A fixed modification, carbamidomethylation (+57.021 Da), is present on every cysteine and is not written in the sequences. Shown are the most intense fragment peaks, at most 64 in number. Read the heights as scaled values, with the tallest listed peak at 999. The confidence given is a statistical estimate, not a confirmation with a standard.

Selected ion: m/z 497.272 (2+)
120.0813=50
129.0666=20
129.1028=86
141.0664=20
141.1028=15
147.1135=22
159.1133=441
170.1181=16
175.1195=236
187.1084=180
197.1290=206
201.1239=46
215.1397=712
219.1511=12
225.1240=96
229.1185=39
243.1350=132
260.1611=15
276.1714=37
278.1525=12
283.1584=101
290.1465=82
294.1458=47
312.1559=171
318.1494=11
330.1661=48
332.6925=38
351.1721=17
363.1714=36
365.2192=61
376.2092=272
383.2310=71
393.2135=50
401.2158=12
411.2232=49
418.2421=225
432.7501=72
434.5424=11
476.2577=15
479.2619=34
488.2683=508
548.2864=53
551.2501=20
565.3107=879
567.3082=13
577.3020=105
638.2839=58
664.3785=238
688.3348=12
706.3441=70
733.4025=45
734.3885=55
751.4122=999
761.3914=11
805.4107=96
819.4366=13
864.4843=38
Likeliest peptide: ELSVFKDR
Confidence: confident
Molecular formula: C44H72N12O14
Theoretical neutral mass: 992.5291 Da
Share of listed intensity explained: 82%
Precursor neutral mass: 992.529 Da
Residues the ladder does not order: none
Identified fragments:
120.0813=50 <imm F>
129.0666=20 <unknown>
129.1028=86 <unknown>
141.0664=20 <unknown>
141.1028=15 <unknown>
147.1135=22 <unknown>
159.1133=441 <int SV-CO>
170.1181=16 <unknown>
175.1195=236 <y1>
187.1084=180 <int SV>
197.1290=206 <unknown>
201.1239=46 <int LS>
215.1397=712 <a2>
219.1511=12 <unknown>
225.1240=96 <b2-H2O>
229.1185=39 <unknown>
243.1350=132 <b2>
260.1611=15 <unknown>
276.1714=37 <int FK>
278.1525=12 <unknown>
283.1584=101 <y4²⁺>
290.1465=82 <y2>
294.1458=47 <unknown>
312.1559=171 <b3-H2O>
318.1494=11 <unknown>
330.1661=48 <b3>
332.6925=38 <y5²⁺>
351.1721=17 <unknown>
363.1714=36 <unknown>
365.2192=61 <unknown>
376.2092=272 <y6²⁺>
383.2310=71 <unknown>
393.2135=50 <unknown>
401.2158=12 <y3-NH3>
411.2232=49 <b4-H2O>
418.2421=225 <y3>
432.7501=72 <y7²⁺>
434.5424=11 <unknown>
476.2577=15 <unknown>
479.2619=34 <unknown>
488.2683=508 <parent-H2O²⁺>
548.2864=53 <y4-NH3>
551.2501=20 <unknown>
565.3107=879 <y4>
567.3082=13 <unknown>
577.3020=105 <unknown>
638.2839=58 <unknown>
664.3785=238 <y5>
688.3348=12 <unknown>
706.3441=70 <unknown>
733.4025=45 <y6-H2O>
734.3885=55 <y6-NH3>
751.4122=999 <y6>
761.3914=11 <unknown>
805.4107=96 <unknown>
819.4366=13 <unknown>
864.4843=38 <unknown>

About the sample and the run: The sample is from Homo sapiens. The enzyme used for digestion was trypsin. The experiment used HCD for fragmentation.